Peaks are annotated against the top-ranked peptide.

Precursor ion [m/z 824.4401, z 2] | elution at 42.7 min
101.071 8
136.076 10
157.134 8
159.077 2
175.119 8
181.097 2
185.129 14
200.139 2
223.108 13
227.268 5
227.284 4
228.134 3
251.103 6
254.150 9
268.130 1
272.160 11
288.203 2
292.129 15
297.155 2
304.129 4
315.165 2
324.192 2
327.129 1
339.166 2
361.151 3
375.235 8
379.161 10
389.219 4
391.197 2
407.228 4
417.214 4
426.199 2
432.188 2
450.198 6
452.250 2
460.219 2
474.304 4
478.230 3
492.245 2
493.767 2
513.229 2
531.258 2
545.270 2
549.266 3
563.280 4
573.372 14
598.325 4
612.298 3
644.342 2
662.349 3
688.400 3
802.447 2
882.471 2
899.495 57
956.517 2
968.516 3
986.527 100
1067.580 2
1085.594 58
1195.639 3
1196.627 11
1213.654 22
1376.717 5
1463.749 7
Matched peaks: 101.07 Imm-Q; 136.08 Imm-Y; 157.13 a(2); 159.08 AS internal; 175.12 y(1); 185.13 b(2); 200.14 QV-CO internal; 223.11 SY-CO internal; 228.13 QV internal; 251.10 SY internal; 254.15 b(3)-H2O; 272.16 b(3); 288.20 y(2); 292.13 YQ internal; 297.16 QVS-H2O internal; 315.17 QVS internal; 327.13 PND internal; 361.15 SYQ-H2O internal; 375.24 y(3); 379.16 SYQ internal; 391.20 YQV internal; 417.21 b(4)-H2O; 426.20 PNDV internal; 450.20 ASYQ internal; 474.30 y(4); 478.23 SYQV internal; 493.77 y(9)²⁺; 545.27 b(5)-H2O; 563.28 b(5); 573.37 y(5); 598.33 y(11)-H2O²⁺; 612.30 PNDVVS internal; 644.34 b(6)-H2O; 662.35 b(6); 688.40 y(6); 802.45 y(7); 882.47 y(8)-NH3; 899.50 y(8); 968.52 y(9)-H2O; 986.53 y(9); 1067.58 y(10)-H2O; 1085.59 y(10); 1195.64 y(11)-H2O; 1196.63 y(11)-NH3; 1213.65 y(11); 1376.72 y(12); 1463.75 y(13)
Best match: IASYQVSPNDVVSIR
Confidence: confident
Other candidates: nothing close
Molecular formula: C72H118N20O24; Error: +1.7 ppm; Intensity explained: 91%; Bonds covered: 13 of 14; Cleavage: one end was not made by the enzyme

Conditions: Proteins were digested with trypsin. Ion dissociation was performed by HCD.